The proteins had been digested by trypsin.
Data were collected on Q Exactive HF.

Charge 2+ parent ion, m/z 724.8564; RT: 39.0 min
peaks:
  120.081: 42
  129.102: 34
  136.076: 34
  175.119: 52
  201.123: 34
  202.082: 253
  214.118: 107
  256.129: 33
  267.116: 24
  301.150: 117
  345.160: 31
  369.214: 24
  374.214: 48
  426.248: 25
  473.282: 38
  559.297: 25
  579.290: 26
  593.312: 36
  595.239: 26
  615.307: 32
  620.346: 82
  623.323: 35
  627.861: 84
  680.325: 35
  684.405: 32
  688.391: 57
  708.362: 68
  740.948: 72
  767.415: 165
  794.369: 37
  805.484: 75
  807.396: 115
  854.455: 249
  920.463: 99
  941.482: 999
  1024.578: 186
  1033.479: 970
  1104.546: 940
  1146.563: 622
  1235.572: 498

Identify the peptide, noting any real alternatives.
VNMYSSFFVAQR (0.99)

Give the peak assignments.
941.482 [y8], 1104.546 [y9], 1235.572 [y10], 854.455 [y7], 767.415 [y6], 214.118 [b2], 620.346 [y5], 175.119 [y1], 374.214 [y3], 120.081 [Imm-F], 473.282 [y4], 136.076 [Imm-Y], 345.160 [b3]

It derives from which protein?
Betaine lipid synthase (PPAR00522_LOCUS6314, A0A7S0URH5, Polytomella parva), residues 652 to 663.

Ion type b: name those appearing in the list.
b2 and b3.

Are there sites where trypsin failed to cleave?
None were missed.